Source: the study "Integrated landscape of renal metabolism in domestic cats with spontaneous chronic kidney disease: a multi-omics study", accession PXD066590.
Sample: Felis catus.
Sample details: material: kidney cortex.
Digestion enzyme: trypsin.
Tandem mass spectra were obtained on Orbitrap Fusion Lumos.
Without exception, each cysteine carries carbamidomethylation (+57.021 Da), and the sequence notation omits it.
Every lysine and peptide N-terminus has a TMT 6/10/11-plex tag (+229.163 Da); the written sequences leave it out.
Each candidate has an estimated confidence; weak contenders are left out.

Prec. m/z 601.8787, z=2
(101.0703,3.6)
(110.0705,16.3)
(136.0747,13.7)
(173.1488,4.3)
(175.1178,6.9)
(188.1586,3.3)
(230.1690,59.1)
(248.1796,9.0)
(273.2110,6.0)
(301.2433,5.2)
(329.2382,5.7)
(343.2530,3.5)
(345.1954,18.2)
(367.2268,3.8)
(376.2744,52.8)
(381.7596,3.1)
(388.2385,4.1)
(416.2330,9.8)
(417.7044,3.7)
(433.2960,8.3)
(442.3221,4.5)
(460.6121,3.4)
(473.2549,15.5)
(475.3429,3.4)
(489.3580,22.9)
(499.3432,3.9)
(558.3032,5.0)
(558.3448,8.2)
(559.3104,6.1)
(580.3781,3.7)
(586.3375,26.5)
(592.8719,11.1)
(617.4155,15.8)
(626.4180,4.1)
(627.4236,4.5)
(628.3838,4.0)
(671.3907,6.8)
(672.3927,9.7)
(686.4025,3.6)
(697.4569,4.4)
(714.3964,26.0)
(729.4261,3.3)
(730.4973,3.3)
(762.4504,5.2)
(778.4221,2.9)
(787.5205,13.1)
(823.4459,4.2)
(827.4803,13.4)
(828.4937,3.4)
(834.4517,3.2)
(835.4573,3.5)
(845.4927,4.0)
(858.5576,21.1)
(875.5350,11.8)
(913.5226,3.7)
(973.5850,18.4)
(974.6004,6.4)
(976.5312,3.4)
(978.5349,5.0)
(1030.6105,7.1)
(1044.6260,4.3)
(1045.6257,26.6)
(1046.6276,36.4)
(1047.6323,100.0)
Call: DAGIQLK
How sure: high, 99%
Other contenders: -
Molecular formula: C48[13C]8H97N11[15N]2O15; Theoretical neutral mass: 1201.7436 Da; Bond coverage: 6 of 6; Source protein: Uteroglobin (SCGB1A1, A0ABI8ARN2); Organism: Felis catus; Observed mass: 1201.743 Da
Peak assignments:
(101.0703,3.6) [immonium Q]
(110.0705,16.3) [unknown]
(136.0747,13.7) [unknown]
(173.1488,4.3) [unknown]
(175.1178,6.9) [unknown]
(188.1586,3.3) [unknown]
(230.1690,59.1) [whole tag]
(248.1796,9.0) [unknown]
(273.2110,6.0) [unknown]
(301.2433,5.2) [unknown]
(329.2382,5.7) [unknown]
(343.2530,3.5) [unknown]
(345.1954,18.2) [b1]
(367.2268,3.8) [unknown]
(376.2744,52.8) [y1]
(381.7596,3.1) [unknown]
(388.2385,4.1) [a2]
(416.2330,9.8) [b2]
(417.7044,3.7) [unknown]
(433.2960,8.3) [unknown]
(442.3221,4.5) [unknown]
(460.6121,3.4) [unknown]
(473.2549,15.5) [b3]
(475.3429,3.4) [unknown]
(489.3580,22.9) [y2]
(499.3432,3.9) [unknown]
(558.3032,5.0) [unknown]
(558.3448,8.2) [a4]
(559.3104,6.1) [unknown]
(580.3781,3.7) [unknown]
(586.3375,26.5) [b4]
(592.8719,11.1) [precursor-H2O^2]
(617.4155,15.8) [y3]
(626.4180,4.1) [unknown]
(627.4236,4.5) [unknown]
(628.3838,4.0) [unknown]
(671.3907,6.8) [unknown]
(672.3927,9.7) [unknown]
(686.4025,3.6) [a5]
(697.4569,4.4) [unknown]
(714.3964,26.0) [b5]
(729.4261,3.3) [unknown]
(730.4973,3.3) [y4]
(762.4504,5.2) [unknown]
(778.4221,2.9) [unknown]
(787.5205,13.1) [y5]
(823.4459,4.2) [unknown]
(827.4803,13.4) [b6]
(828.4937,3.4) [unknown]
(834.4517,3.2) [unknown]
(835.4573,3.5) [unknown]
(845.4927,4.0) [unknown]
(858.5576,21.1) [y6]
(875.5350,11.8) [unknown]
(913.5226,3.7) [unknown]
(973.5850,18.4) [unknown]
(974.6004,6.4) [unknown]
(976.5312,3.4) [unknown]
(978.5349,5.0) [unknown]
(1030.6105,7.1) [unknown]
(1044.6260,4.3) [unknown]
(1045.6257,26.6) [unknown]
(1046.6276,36.4) [unknown]
(1047.6323,100.0) [unknown]